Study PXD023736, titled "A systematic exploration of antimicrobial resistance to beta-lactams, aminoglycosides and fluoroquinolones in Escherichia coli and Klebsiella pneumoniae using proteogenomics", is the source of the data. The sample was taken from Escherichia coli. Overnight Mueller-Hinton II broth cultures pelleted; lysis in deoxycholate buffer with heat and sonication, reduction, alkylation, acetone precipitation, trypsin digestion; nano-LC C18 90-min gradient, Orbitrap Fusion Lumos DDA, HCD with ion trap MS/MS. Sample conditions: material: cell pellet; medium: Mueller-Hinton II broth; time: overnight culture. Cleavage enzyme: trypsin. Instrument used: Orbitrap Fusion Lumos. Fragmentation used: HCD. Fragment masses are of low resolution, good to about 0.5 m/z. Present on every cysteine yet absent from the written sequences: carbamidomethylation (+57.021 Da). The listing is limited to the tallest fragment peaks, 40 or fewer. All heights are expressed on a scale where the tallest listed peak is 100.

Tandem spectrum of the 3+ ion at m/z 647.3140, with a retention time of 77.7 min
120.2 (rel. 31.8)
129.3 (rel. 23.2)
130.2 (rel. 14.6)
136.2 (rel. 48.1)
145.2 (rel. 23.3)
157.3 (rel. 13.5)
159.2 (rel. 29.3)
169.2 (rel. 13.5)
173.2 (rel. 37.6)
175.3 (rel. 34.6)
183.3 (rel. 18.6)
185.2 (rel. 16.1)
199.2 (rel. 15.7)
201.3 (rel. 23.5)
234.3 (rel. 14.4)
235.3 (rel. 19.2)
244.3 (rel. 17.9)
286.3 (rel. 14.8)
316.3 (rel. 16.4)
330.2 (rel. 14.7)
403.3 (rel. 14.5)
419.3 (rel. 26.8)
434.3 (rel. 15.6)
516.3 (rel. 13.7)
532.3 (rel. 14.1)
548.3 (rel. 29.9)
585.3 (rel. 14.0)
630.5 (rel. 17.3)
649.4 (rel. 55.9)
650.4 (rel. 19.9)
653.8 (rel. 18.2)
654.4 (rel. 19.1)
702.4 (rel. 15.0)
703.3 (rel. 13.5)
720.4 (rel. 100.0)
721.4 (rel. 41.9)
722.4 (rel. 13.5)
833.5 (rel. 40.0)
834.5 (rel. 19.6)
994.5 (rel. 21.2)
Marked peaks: 175.3 y1, 434.3 y3, 548.3 y4, 649.4 y5, 720.4 y6, 833.5 y7, 201.3 b2, 516.3 b4, 994.5 b8, 157.3 y1-H2O, 286.3 y2-NH3, 702.4 y6-H2O, 173.2 a2, 136.2 Y immonium, 159.2 W immonium, 650.4 y5 isotope, 721.4 y6 isotope, 834.5 y7 isotope
Putative peptide: ISWEEAYDIIATNMQR
Estimated confidence: 0.99
Theoretical neutral mass: 1938.9146 Da
Precursor mass error: +2.9 ppm
Explained intensity: 60%
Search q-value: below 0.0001
Protein match: Dimethyl sulfoxide reductase DmsA (dmsA, P18775)
Residues: 138-153
Protein's organism: Escherichia coli
Precursor neutral mass: 1938.920 Da